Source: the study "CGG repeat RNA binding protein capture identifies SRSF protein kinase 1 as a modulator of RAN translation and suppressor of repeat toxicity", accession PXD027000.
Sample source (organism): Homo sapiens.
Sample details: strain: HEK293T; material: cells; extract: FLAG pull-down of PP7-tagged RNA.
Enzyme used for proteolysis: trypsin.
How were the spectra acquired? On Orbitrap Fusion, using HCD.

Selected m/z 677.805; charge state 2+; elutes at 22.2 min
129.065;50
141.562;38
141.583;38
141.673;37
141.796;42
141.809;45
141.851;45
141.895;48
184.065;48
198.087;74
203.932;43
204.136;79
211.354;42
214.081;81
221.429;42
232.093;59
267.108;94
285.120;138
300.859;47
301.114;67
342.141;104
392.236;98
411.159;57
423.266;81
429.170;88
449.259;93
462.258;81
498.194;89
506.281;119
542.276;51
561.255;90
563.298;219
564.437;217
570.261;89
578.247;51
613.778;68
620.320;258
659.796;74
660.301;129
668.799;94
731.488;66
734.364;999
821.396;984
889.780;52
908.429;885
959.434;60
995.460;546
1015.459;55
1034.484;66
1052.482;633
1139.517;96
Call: AGSSGSSSGGGGGGPGGR[+6.0201], very high, 99%
Molecular formula: C43[13C]6H81N21O24 | Calculated mass: 1353.5965 Da | Cleavages seen: 12 of 17 | Protein: Protein PRRC2A (PRRC2A, P48634) | Residues: 1405-1422 | Measured neutral mass: 1353.595 Da | Order not shown by the fragments: A1-G2, P15-R18
Identified fragments: 129.07 b2; 198.09 b3-H2O; 214.08 internal GSS-H2O; 232.09 internal GSS; 285.12 b4-H2O; 342.14 b5-H2O; 392.24 y4; 429.17 b6-H2O; 449.26 y5; 506.28 y6; 561.26 y15-H2O²⁺; 563.30 y7; 570.26 y15²⁺; 613.78 y16²⁺; 620.32 y8; 668.80 precursor-H2O²⁺; 734.36 y10; 821.40 y11; 908.43 y12; 995.46 y13; 1052.48 y14; 1139.52 y15